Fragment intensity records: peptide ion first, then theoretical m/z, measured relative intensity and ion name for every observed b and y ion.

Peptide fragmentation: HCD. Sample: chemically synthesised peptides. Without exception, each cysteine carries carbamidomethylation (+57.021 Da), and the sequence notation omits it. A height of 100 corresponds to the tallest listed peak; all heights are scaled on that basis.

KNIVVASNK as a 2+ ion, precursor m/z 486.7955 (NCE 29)
147.113	32	y1
243.145	14	b2
261.156	18	y2
348.188	22	y3
356.229	14	b3
419.225	36	y4
422.748	4	y8^2
455.298	12	b4
518.293	54	y5
554.366	18	b5
617.362	70	y6
625.403	4	b6
712.435	6	b7
730.446	64	y7
844.489	100	y8

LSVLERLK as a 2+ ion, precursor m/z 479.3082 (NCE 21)
147.113	13	y1
201.123	48	b2
260.197	4	y2
300.192	15	b3
329.716	2	y5^2
379.250	89	y6^2
413.276	10	b4
416.298	23	y3
422.766	75	y7^2
542.318	2	b5
545.341	51	y4
658.425	100	y5
698.420	10	b6
757.493	74	y6
811.504	18	b7
844.525	43	y7

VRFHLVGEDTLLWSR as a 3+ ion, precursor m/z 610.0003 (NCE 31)
175.119	9	y1
256.177	3	b2
262.151	12	y2
270.656	31	b4^2
281.161	3	y4^2
327.198	69	b5^2
376.732	29	b6^2
403.245	2	b3
405.243	14	b7^2
448.230	51	y3
469.764	19	b8^2
527.277	46	b9^2
540.304	100	b4
561.314	69	y4
577.801	35	b10^2
588.306	1	y10^2
634.343	10	b11^2
653.388	49	b5
674.398	31	y5
690.885	4	b12^2
752.457	16	b6
775.446	35	y6
809.478	5	b7
890.473	30	y7
938.521	5	b8
1019.516	11	y8
1053.548	7	b9
1076.537	91	y9
1154.595	5	b10
1175.605	20	y10
1267.679	3	b11

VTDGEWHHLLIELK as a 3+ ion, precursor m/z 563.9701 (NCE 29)
147.113	19	y1
201.123	29	b2
260.197	28	y2
389.239	8	y3
501.808	3	y8^2
502.324	10	y4
615.408	7	y5
659.369	3	y10^2
687.880	38	y11^2
715.857	3	b12^2
728.492	8	y6
745.394	89	y12^2
795.917	100	y13^2
865.551	16	y7
1002.609	11	y8

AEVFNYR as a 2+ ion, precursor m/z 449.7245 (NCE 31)
175.119	10	y1
201.087	60	b2
300.155	6	b3
338.182	9	y2
452.225	31	y3
599.294	95	y4
698.362	100	y5
827.405	11	y6

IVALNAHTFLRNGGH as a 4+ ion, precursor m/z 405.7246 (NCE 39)
156.077	100	y1
213.098	14	y2
213.160	10	b2
270.120	7	y3
284.197	2	b3
327.178	2	y6^2
346.846	4	y9^3
384.163	9	y4
400.712	4	y7^2
451.236	12	y8^2
519.765	10	y9^2
540.264	12	y5
555.284	3	y10^2
612.305	3	y11^2
653.348	15	y6
800.416	31	y7
901.464	63	y8
1038.523	9	y9
1109.560	2	y10

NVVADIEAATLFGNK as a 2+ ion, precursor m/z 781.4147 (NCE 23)
147.113	4	y1
214.119	100	b2
261.156	4	y2
313.187	80	b3
318.177	28	y3
384.224	26	b4
465.246	26	y4
499.251	25	b5
578.330	12	y5
589.806	1	y11^2
612.335	28	b6
674.859	26	y13^2
679.377	27	y6
741.378	15	b7
750.414	28	y7
812.415	11	b8
821.452	36	y8
883.452	11	b9
950.494	63	y9
984.500	5	b10
1063.578	22	y10
1097.584	3	b11
1178.605	44	y11
1244.652	5	b12
1249.642	82	y12
1348.711	61	y13

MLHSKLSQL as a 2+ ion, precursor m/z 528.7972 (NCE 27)
132.102	2	y1
245.132	7	b2
260.160	3	y2
347.193	2	y3
382.191	18	b3
406.735	100	y7^2
463.277	16	y8^2
469.223	3	b4
588.372	5	y5
597.318	3	b5
675.404	24	y6
710.402	5	b6
797.434	4	b7
812.462	26	y7
925.547	4	y8

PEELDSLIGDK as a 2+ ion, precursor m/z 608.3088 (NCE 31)
147.113	12	y1
227.103	70	b2
262.140	8	y2
319.161	46	y3
356.145	46	b3
432.245	28	y4
469.229	12	b4
545.329	8	y5
584.256	16	b5
632.361	31	y6
671.288	5	b6
747.388	41	y7
784.372	8	b7
860.472	43	y8
897.456	2	b8
989.515	100	y9
1069.505	1	b10
1118.558	67	y10

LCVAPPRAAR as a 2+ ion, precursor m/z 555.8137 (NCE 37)
175.119	48	y1
246.156	3	y2
274.122	100	b2
285.677	1	y5^2
317.193	7	y3
334.204	38	y6^2
369.722	15	y7^2
373.190	32	b3
419.256	17	y8^2
444.228	5	b4
473.294	2	y4
499.272	42	y9^2
570.347	7	y5
667.400	37	y6
738.437	23	y7
794.434	4	b7
837.505	20	y8
865.471	4	b8
936.508	9	b9
997.536	5	y9

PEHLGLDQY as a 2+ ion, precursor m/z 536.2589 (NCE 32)
182.081	80	y1
227.103	4	b2
267.637	6	b5^2
310.140	11	y2
324.179	9	b6^2
364.162	43	b3
381.693	100	b7^2
423.211	4	y7^2
425.167	5	y3
445.722	24	b8^2
477.246	26	b4
534.267	36	b5
595.272	1	y5
647.351	33	b6
762.378	46	b7
845.415	1	y7
890.437	22	b8

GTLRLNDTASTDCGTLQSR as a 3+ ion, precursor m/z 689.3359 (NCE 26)
159.076	7	b2
175.119	16	y1
262.151	27	y2
390.210	32	y3
411.200	12	y7^2
436.235	23	b8^2
468.714	17	y8^2
471.754	30	b9^2
503.294	32	y4
515.270	9	b10^2
519.238	26	y9^2
562.754	10	y10^2
598.272	7	y11^2
604.341	23	y5
655.389	8	b6
661.363	100	y6
770.416	28	b7
821.393	61	y7
871.463	32	b8
936.420	82	y8
942.500	89	b9
1029.532	31	b10
1037.468	29	y9
1124.500	39	y10
1130.580	13	b11
1245.607	13	b12

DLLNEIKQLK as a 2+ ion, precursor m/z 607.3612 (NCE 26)
147.113	30	y1
229.118	68	b2
260.197	17	y2
342.202	22	b3
388.255	17	y3
436.764	25	y7^2
456.245	6	b4
477.766	3	b8^2
493.306	100	y8^2
516.350	21	y4
534.308	1	b9^2
549.848	45	y9^2
585.288	21	b5
629.434	26	y5
698.372	9	b6
758.477	19	y6
826.467	3	b7
872.520	60	y7
954.525	12	b8
985.604	24	y8
1067.609	13	b9

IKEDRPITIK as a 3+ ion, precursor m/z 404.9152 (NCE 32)
147.113	97	y1
242.186	8	b2
260.197	21	y2
361.245	13	y3
364.245	13	y6^2
370.208	5	b6^2
421.758	19	y7^2
426.751	4	b7^2
477.274	23	b8^2
486.280	72	y8^2
550.327	100	y9^2
571.381	8	y5
727.482	7	y6
739.410	8	b6
842.509	15	y7
953.541	19	b8
971.552	19	y8